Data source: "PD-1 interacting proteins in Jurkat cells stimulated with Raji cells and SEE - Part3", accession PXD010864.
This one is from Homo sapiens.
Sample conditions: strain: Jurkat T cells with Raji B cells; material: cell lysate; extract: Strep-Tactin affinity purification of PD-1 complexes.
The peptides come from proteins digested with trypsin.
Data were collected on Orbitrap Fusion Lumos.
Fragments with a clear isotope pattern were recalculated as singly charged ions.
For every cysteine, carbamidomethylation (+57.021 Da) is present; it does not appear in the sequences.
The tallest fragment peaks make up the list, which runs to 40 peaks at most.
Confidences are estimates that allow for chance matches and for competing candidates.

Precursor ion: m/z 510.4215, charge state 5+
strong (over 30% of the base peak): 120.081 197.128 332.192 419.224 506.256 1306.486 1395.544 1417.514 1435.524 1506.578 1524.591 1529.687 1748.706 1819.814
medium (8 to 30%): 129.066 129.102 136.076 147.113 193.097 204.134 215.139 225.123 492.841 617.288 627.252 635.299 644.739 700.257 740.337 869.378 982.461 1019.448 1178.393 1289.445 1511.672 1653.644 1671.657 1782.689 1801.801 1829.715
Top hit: EIETYHNLLEGGQEDFESSGAGK + a calcium ion in place of two protons (+37.947 Da) (site open) (tentative)
Measured neutral mass: 2547.071 Da
Annotated peaks:
mz,ion
147.11,y1
204.13,y2
332.19,y4
419.22,y5
506.26,y6
635.30,y7
1306.49,y13
1435.52,y14
129.10,y1-18
617.29,y7-18
644.74,y13-18^2
1417.51,y14-18
225.12,b2-18
869.38,b7-18
982.46,b8-18
1748.71,b15-18
215.14,a2
129.07,int(GA)
120.08,immonium F
136.08,immonium Y